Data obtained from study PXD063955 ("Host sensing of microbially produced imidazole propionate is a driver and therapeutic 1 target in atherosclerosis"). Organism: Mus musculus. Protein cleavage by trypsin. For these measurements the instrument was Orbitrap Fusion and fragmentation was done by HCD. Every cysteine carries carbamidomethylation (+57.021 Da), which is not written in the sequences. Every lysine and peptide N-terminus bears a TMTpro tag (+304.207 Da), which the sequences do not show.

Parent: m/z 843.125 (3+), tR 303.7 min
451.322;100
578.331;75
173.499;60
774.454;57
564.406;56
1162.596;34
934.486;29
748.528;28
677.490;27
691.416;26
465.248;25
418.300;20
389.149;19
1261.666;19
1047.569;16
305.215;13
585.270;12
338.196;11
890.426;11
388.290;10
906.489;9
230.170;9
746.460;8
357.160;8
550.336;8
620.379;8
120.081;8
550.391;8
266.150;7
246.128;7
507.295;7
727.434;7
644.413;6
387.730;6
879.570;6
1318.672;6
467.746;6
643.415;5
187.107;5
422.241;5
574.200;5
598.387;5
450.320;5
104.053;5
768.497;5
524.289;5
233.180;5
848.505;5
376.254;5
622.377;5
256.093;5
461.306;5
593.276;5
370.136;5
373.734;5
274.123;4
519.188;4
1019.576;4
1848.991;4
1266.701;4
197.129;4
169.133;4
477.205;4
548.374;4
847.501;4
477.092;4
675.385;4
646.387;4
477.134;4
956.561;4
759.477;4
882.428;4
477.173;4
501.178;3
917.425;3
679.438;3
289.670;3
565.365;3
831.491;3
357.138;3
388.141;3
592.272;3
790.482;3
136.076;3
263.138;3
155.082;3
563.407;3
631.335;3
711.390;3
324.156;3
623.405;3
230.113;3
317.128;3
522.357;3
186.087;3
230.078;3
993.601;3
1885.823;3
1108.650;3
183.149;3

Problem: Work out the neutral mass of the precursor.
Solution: Computed: 2526.353 Da. Method: (m/z − 1.00728) × 3.

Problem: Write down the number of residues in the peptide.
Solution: Residues: 17.

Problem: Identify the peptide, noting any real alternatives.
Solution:
1. CLPVCIDVGTDNMALLK (0.99)

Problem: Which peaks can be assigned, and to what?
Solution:
immonium M: 104.053
internal-PV-28: 169.133
internal-PV: 197.129
internal-DN: 230.078
internal-CI-28: 246.128
internal-CI: 274.123
intact tag: 305.215
internal-NMA: 317.128
internal-PVC: 357.160
internal-CID: 389.149
y(1): 451.322
b(1): 465.248
a(2): 550.336
y(2): 564.406
b(2): 578.331
internal-PVCID: 585.270
b(3): 675.385
y(3): 677.490
a(4): 746.460
y(4): 748.528
b(4): 774.454
y(5): 879.570
a(5): 906.489
b(5): 934.486
a(6): 1019.576
b(6): 1047.569
y(7): 1108.650
b(7): 1162.596
b(8): 1261.666
y(9): 1266.701

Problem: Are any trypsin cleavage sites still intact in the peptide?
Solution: None were missed.